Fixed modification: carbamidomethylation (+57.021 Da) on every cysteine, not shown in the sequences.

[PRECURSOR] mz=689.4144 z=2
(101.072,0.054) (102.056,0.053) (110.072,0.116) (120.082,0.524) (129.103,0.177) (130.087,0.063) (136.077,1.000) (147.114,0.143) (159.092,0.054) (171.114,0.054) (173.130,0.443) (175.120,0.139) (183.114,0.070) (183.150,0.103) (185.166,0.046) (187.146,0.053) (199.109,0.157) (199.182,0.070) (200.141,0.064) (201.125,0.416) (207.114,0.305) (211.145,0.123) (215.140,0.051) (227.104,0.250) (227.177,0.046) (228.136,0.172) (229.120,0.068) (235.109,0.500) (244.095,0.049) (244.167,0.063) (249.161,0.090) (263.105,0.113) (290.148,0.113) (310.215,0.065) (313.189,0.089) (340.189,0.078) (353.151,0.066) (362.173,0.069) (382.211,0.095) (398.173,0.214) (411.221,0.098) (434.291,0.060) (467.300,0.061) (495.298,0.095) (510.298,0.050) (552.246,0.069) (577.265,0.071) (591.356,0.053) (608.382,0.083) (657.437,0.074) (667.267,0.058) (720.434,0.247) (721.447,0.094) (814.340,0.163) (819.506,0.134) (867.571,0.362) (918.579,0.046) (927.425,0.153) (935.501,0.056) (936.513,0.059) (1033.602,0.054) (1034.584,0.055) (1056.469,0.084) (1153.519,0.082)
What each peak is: [(136.077, "Y immonium"), (235.109, "b2"), (867.571, "y8"), (207.114, "a2"), (398.173, "b3"), (129.103, "y1-H2O"), (147.114, "y1"), (495.298, "int(PLGNI)"), (382.211, "int(PLGN)"), (608.382, "int(PLGNIL)"), (657.437, "y6"), (130.087, "y1-NH3"), (434.291, "y8++")]
Possible identities:
1. AYYLPLGNILIK 0.90
Modified residues: none | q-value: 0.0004 | Organism: Candida albicans | Residues whose order the peaks leave open: A1-Y2, P5-L6, G7-I11

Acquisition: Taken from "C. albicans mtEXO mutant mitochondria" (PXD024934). The specimen is from Candida albicans. The study examines how loss of the main mitochondrial RNA-degrading complex (mtEXO) changes the mitochondrial proteome of Candida albicans. Proteins from mitochondria isolated from mutant and control strains were compared by LC-MS/MS. Conditions of this sample: material: isolated mitochondria; extract: FASP trypsin digest. Enzyme used for proteolysis: trypsin. Fragmentation: HCD; instrument: LTQ Orbitrap Elite.